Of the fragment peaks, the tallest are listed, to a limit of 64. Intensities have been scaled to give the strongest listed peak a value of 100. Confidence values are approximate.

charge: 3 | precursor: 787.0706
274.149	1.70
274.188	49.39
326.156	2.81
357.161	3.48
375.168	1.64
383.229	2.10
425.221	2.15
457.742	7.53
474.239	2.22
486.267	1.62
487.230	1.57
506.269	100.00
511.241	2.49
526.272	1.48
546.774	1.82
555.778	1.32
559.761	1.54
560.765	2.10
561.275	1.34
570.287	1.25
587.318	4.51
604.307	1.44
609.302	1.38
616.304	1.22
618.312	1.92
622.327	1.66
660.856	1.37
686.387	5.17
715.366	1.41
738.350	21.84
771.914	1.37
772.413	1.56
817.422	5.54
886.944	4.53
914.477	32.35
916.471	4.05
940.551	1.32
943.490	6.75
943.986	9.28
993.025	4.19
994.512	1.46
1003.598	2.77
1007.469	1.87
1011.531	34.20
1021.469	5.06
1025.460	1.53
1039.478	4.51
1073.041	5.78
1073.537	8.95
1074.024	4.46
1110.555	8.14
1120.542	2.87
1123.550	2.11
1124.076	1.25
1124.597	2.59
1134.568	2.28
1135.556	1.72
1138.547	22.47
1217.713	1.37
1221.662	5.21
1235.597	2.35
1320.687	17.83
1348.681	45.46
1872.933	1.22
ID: unknown
Neutral mass: 2358.190 Da

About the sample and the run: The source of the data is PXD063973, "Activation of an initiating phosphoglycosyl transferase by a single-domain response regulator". The origin of the sample is Myxococcus xanthus DK 1622. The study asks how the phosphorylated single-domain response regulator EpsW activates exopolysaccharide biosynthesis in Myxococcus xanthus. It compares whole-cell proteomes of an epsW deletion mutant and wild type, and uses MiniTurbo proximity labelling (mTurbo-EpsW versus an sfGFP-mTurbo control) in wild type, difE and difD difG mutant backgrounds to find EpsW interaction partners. Sample conditions: strain: DK1622 background; material: cells. The peptides result from digestion with trypsin. Tandem mass spectra were obtained on Orbitrap Exploris 480 by means of HCD fragmentation.